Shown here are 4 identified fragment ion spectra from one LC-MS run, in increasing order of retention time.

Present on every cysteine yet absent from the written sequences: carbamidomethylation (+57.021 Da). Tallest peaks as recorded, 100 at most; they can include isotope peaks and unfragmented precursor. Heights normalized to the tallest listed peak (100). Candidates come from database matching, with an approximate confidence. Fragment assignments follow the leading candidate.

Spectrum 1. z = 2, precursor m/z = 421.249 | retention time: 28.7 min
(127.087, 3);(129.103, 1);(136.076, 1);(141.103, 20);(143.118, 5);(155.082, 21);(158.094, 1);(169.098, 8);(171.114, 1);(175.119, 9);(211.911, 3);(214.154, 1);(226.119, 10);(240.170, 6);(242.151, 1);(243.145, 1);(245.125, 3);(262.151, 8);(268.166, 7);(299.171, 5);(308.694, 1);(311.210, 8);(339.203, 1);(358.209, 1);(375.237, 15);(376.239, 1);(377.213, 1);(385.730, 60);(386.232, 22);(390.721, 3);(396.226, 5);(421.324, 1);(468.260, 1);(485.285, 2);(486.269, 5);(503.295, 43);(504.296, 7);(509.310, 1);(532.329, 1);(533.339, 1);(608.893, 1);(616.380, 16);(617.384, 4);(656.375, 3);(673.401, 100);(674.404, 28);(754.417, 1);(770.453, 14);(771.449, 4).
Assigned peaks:
- y1, 175.119
- y2, 262.151
- y3, 375.237
- y4, 503.295
- y5, 616.380
- y5 2+, 308.694
- y6, 673.401
- y7, 770.453
- y7 2+, 385.730
- b2, 169.098
- b3, 226.119
- b4, 339.203
- y1-NH3, 158.094
- y2-NH3, 245.125
- y3-NH3, 358.209
- y4-H2O, 485.285
- y4-NH3, 486.269
- y4-H2O 2+, 243.145
- y6-NH3, 656.375
- y7-NH3 2+, 377.213
- a2, 141.103
- a4, 311.210
- internal PG-CO, 127.087
- internal GI-CO, 143.118
- internal PG, 155.082
- internal GI, 171.114
- internal IQ-CO, 214.154
- internal IQ, 242.151
- internal PGI, 268.166
- internal GIQ, 299.171
- internal PGIQ, 396.226
- internal PGIQI, 509.310
- y3 13C, 376.239
- y7 2+ 13C, 386.232
- y4 13C, 504.296
- y5 13C, 617.384
- y6 13C, 674.404
- y7 13C, 771.449
Proposed peptide: APGIQISR (0.99)
Matched intensity: 96% | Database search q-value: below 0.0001 | Observed mass: 840.483 Da

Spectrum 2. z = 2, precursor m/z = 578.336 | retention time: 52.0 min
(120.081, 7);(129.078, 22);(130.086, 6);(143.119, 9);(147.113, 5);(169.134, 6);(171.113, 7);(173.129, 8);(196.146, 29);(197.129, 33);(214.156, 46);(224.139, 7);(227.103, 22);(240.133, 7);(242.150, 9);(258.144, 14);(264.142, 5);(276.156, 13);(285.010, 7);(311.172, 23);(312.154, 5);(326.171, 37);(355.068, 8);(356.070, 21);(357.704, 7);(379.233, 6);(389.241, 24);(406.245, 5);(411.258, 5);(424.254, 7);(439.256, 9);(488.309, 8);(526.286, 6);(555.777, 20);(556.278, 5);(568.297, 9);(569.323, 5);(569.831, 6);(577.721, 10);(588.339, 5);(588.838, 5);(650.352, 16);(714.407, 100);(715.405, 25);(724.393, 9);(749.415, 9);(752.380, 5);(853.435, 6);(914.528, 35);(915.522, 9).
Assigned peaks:
- y1, 147.113
- y2, 276.156
- y3, 389.241
- y4, 488.309
- y6, 714.407
- y6 2+, 357.704
- y8, 914.528
- b2, 242.150
- y1-NH3, 130.086
- y2-H2O, 258.144
- b2-H2O, 224.139
- b3-H2O, 311.172
- b3-NH3, 312.154
- b4-H2O, 424.254
- b6-H2O, 650.352
- b7-H2O, 749.415
- a2, 214.156
- internal PE, 227.103
- internal PEV, 326.171
- internal ISIP, 411.258
- internal IPEV, 439.256
- internal PEVIE, 568.297
- y6 13C, 715.405
Proposed peptide: QISIPEVIEK (0.99)
Matched intensity: 62% | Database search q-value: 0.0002 | Observed mass: 1154.657 Da

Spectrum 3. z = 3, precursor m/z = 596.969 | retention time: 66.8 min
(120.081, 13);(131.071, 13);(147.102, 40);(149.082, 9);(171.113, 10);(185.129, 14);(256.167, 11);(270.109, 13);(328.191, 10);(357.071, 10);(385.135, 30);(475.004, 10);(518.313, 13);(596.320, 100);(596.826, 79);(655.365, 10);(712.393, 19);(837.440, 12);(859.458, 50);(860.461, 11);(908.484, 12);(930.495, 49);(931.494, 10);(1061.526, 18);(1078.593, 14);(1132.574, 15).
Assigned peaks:
- y4, 518.313
- y5, 655.365
- y5 2+, 328.191
- y6, 712.393
- y7, 859.458
- y8, 930.495
- y9, 1061.526
- y10, 1132.574
- b3-NH3, 270.109
- b4-NH3, 385.135
- internal AL, 185.129
- internal AAL, 256.167
- immonium F, 120.081
- y7 13C, 860.461
- y8 13C, 931.494
Proposed peptide: QGTDAALAMAFGHVMLR (0.90)
Matched intensity: 48% | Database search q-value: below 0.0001 | Observed mass: 1787.885 Da

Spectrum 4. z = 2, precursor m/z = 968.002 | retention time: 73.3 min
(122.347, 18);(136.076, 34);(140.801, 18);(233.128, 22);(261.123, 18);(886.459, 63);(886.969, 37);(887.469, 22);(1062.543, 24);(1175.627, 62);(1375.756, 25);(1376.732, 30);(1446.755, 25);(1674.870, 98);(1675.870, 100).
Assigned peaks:
- y10, 1062.543
- y11, 1175.627
- y16, 1674.870
- y17 2+, 886.459
- b2, 261.123
- a2, 233.128
- immonium Y, 136.076
- y17 2+ 13C, 886.969
- y17 2+ 13C2, 887.469
- y16 13C, 1675.870
Proposed peptide: YPPMASIIDSGLVTVESR (0.90)
Matched intensity: 81% | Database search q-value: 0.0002 | Observed mass: 1933.989 Da

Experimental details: Taxon: Brucella abortus. Brucella abortus was exposed for 3 h to seven single stresses (serum, nutrient starvation, acid/heat/salt/osmotic, peroxide/nitric oxide, oxygen deficiency, iron limitation, polymyxin B) and a combined multi-stress, then compared with a control grown in tryptic soy broth. Label-free proteomics quantified the proteome changes, with two biological and two technical replicates per condition. Cells were washed, sonicated in lysis buffer, then proteins were reduced, alkylated and trypsin-digested in solution. Nano-LC C18, 195 min gradient, Q Exactive HF, data-dependent top-15 HCD, label-free quantification with Proteome Discoverer/SEQUEST. Recorded for this sample: strain: 104-M; material: cells. For digestion, trypsin was used.